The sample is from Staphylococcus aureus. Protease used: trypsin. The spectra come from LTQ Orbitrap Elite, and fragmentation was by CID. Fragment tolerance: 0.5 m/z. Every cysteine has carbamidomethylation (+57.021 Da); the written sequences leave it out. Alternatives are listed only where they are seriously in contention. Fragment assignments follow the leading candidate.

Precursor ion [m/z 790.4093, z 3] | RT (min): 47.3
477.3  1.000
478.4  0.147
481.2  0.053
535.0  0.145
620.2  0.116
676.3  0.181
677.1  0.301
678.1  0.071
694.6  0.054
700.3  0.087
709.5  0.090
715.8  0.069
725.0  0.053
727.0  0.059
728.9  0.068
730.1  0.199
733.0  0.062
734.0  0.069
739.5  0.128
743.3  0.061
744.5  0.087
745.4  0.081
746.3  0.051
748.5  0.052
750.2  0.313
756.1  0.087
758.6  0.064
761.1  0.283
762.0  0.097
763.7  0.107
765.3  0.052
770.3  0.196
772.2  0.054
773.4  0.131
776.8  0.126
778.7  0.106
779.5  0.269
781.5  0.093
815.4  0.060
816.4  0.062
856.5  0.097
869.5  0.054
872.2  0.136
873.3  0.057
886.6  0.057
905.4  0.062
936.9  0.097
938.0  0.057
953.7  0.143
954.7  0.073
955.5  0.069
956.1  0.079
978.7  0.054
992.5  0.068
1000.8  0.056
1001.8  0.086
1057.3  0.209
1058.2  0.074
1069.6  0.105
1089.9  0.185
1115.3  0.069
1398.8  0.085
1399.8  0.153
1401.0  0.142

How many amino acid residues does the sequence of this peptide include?
Its length is 20 residues.

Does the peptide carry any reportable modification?
No modifications to list.

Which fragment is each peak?
709.5	y6
856.5	y7
953.7	y8
477.3	y8²⁺
535.0	y9²⁺
620.2	y11²⁺
676.3	y12²⁺
734.0	y13²⁺
815.4	y14²⁺
872.2	y15²⁺
936.9	y16²⁺
1057.3	y18²⁺
725.0	y13-H2O²⁺
481.2	b4-NH3
748.5	b13-H2O²⁺
954.7	y8+i

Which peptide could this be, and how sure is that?
QKLQELYDLGIDPFGSKFDR
Confidence: 0.99

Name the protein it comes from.
Lysine--tRNA ligase (lysS, Q53638), residues 14 to 33 (shared; other genes: 2).

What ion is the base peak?
Peak at m/z 477.3, assigned y8²⁺: the last 8 residues (PFGSKFDR), charge 2+.

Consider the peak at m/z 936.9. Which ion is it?
Ion y16²⁺ is the peak at m/z 936.9: the last 16 residues (ELYDLGIDPFGSKFDR), charge 2+.

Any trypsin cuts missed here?
The count is 2, after K2 and K17.